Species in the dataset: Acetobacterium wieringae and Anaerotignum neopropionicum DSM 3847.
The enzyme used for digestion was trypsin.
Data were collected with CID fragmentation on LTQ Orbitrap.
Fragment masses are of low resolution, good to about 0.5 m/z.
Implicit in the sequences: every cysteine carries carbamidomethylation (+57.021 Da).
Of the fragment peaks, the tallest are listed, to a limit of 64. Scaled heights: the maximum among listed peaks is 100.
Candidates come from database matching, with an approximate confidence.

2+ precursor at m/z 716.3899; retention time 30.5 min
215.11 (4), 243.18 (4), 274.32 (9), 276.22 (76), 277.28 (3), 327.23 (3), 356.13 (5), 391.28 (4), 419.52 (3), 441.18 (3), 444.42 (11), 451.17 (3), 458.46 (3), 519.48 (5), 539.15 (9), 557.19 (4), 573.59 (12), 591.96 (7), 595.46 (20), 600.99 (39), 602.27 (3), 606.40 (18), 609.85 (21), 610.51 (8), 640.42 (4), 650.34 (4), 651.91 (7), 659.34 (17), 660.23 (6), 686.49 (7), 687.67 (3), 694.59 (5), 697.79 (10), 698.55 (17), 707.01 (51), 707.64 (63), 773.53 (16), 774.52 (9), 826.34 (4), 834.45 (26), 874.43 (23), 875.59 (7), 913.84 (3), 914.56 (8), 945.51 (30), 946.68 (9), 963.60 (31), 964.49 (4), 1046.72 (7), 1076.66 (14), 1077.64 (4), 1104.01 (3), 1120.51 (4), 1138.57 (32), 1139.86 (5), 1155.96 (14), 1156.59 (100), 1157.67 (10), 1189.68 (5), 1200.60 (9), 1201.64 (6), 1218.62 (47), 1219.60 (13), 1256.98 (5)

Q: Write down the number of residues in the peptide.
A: 12 residues long.

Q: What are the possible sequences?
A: EILLEDISKDTR, 99%

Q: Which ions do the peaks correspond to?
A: 276.22 y2, 391.28 y3, 519.48 y4, 606.40 y5, 834.45 y7, 963.60 y8, 1076.66 y9, 539.15 y9^2, 1189.68 y10, 595.46 y10^2, 651.91 y11^2, 243.18 b2, 1156.59 b10, 945.51 y8-H2O, 1138.57 b10-H2O, 215.11 a2, 707.64 parent-H2O^2, 946.68 y8-H2O+i, 964.49 y8+i, 1077.64 y9+i, 1157.67 b10+i

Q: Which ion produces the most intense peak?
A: The peak at m/z 1156.59 is the ion b10, which here means the first 10 residues (EILLEDISKD), charge 1+.

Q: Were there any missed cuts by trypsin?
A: Missed cleavage count: 1; located after K9.